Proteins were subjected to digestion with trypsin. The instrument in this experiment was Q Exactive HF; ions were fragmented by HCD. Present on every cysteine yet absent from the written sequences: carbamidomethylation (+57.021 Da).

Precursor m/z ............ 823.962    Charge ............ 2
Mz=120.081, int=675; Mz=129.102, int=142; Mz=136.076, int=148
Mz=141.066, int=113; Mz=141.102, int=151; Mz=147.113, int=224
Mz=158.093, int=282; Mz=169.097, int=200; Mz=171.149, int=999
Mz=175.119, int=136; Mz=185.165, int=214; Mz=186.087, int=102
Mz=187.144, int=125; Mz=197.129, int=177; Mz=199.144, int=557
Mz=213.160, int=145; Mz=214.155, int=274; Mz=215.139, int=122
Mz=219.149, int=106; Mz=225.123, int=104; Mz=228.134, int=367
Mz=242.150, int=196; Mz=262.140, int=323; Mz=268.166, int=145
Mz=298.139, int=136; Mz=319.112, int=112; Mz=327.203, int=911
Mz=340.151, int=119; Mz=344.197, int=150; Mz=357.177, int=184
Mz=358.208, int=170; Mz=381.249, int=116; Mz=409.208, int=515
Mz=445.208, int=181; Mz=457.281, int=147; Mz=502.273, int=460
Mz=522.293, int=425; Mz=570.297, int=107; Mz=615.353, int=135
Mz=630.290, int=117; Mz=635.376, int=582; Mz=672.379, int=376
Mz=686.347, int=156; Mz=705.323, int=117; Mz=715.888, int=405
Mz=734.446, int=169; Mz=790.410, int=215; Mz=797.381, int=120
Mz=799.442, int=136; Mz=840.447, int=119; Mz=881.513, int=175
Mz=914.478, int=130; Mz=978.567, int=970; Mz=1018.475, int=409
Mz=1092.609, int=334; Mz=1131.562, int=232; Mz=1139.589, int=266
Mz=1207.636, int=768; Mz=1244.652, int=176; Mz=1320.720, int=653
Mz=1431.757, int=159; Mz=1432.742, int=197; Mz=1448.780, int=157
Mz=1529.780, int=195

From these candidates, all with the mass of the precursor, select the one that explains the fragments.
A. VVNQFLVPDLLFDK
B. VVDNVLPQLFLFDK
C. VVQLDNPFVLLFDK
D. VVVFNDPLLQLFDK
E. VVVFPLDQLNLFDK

C; VVQLDNPFVLLFDK. The b and y ions that match come to 7 for A, 7 for B, 14 for C, 6 for D and 6 for E.

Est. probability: 99%
Labelled peaks:
171.149: a2
978.567: y8
327.203: b3
1207.636: y10
120.081: imm F
1320.720: y11
635.376: y5
199.144: b2
409.208: y3
522.293: y4
715.888: y12-H2O++
228.134: internal-VQ
1092.609: y9
262.140: y2
214.155: internal-QL-CO
147.113: y1
185.165: internal-VL-CO
242.150: internal-QL
357.177: internal-QLD
881.513: y7
734.446: y6
1431.757: y12-NH3
1448.780: y12
344.197: internal-PFV
457.281: internal-PFVL
213.160: internal-VL
129.102: y1-H2O